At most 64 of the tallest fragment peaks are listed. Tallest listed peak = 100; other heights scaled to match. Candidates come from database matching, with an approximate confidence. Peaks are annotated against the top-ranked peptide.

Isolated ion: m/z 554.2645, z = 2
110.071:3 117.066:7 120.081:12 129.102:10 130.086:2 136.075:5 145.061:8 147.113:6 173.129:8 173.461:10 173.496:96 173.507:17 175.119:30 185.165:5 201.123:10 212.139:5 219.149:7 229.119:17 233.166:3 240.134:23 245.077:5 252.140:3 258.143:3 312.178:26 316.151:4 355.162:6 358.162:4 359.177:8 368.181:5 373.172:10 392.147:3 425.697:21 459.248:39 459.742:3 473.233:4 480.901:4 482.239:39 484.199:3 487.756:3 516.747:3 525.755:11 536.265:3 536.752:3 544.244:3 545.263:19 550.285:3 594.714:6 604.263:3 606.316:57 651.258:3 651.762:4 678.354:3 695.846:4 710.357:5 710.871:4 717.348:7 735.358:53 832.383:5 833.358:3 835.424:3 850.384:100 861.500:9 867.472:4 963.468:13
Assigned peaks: 175.119 y1; 312.178 y2; 459.248 y3; 606.316 y4; 735.358 y5; 368.181 y5++; 850.384 y6; 425.697 y6++; 963.468 y7; 482.239 y7++; 525.755 y8++; 145.061 b2; 258.143 b3; 373.172 b4; 717.348 y5-H2O; 359.177 y5-H2O++; 833.358 y6-NH3; 473.233 y7-H2O++; 516.747 y8-H2O++; 240.134 b3-H2O; 355.162 b4-H2O; 484.199 b5-H2O; 117.066 a2; 545.263 parent-H2O++; 173.129 internal-SL-CO; 201.123 internal-SL; 229.119 internal-LD; 245.077 internal-DE; 316.151 internal-SLD; 358.162 internal-LDE; 392.147 internal-DEF; 110.071 H immonium; 120.081 F immonium
Leading candidate: GSLDEFFHR, probability 0.99
Theoretical neutral mass: 1106.5145 Da | Precursor error: -0.1 ppm | Share of listed intensity explained: 70% | Bonds covered: 8 of 8 | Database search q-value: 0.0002 | Observed mass: 1106.514 Da | Order taken from the database: none

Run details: The sample was taken from Sus scrofa. Conditions of this sample: material: small intestinal submucosa; treatment: decellularized (commercial). Protease: trypsin. Which instrument? Orbitrap Fusion.